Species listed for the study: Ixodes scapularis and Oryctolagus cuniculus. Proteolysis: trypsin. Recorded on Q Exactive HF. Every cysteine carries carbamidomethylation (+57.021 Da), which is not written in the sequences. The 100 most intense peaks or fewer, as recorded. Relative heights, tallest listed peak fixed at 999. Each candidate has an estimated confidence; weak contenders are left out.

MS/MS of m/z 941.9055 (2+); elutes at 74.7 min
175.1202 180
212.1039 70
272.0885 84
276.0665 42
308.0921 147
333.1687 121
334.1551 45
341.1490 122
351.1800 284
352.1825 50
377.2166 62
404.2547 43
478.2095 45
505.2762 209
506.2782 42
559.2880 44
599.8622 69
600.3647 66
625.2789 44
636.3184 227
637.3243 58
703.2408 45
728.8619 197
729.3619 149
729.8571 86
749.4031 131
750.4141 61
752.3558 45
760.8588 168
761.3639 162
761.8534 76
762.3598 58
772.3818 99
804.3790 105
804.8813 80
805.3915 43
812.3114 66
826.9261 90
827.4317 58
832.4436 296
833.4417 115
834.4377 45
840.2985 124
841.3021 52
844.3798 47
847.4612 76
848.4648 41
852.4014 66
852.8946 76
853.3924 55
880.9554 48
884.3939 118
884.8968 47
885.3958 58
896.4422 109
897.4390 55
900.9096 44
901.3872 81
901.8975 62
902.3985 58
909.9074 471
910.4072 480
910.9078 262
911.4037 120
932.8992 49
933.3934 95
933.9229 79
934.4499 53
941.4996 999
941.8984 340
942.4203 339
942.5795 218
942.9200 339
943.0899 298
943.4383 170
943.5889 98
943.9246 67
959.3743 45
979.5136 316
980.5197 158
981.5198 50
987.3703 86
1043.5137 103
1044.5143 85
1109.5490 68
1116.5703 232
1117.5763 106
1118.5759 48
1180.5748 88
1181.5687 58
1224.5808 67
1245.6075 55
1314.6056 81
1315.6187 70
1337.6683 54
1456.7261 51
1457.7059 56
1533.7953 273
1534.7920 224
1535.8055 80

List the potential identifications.
DCSPNEHFM[Oxidation]IMGATTR
Confidence in the match: 0.99

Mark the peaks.
y1 (175.1202), b2 (276.0665), internal PNE (341.1490), y3 (377.2166), internal PNEH (478.2095), y5 (505.2762), y5 iso1 (506.2782), internal PNEHF (625.2789), y6 (636.3184), y6 iso1 (637.3243), b6 (703.2408), y13-CH4SO++ (728.8619), y13-CH4SO++ iso1 (729.3619), y13-CH4SO++ iso2 (729.8571), y7 (749.4031), y13++ (760.8588), y13++ iso1 (761.3639), y14++ (804.3790), y14++ iso1 (804.8813), a7 (812.3114), y8-CH4SO (832.4436), y8-CH4SO iso1 (833.4417), y8-CH4SO iso2 (834.4377), b7 (840.2985), b7 iso1 (841.3021), y15++ (884.3939), y15++ iso1 (884.8968), y15++ iso2 (885.3958), y8 (896.4422), y8 iso1 (897.4390), precursor-CH4SO++ (909.9074), precursor-CH4SO++ iso1 (910.4072), precursor-CH4SO++ iso2 (910.9078), precursor-CH4SO++ iso3 (911.4037), precursor-H2O++ (932.8992), precursor-NH3++ (933.3934), a8 (959.3743), y9-CH4SO (979.5136), y9-CH4SO iso1 (980.5197), y9-CH4SO iso2 (981.5198), b8 (987.3703), y9 (1043.5137), y9 iso1 (1044.5143), y10-CH4SO (1116.5703), y10-CH4SO iso1 (1117.5763), y10-CH4SO iso2 (1118.5759), y10 (1180.5748), y10 iso1 (1181.5687), y11-CH4SO (1245.6075)

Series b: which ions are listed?
b2, b6, b7 and b8.

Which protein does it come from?
Putative vitellogenin-1 (A0A4D5RGV6, Ixodes scapularis), residues 1432 to 1447 (shared; other genes: 1).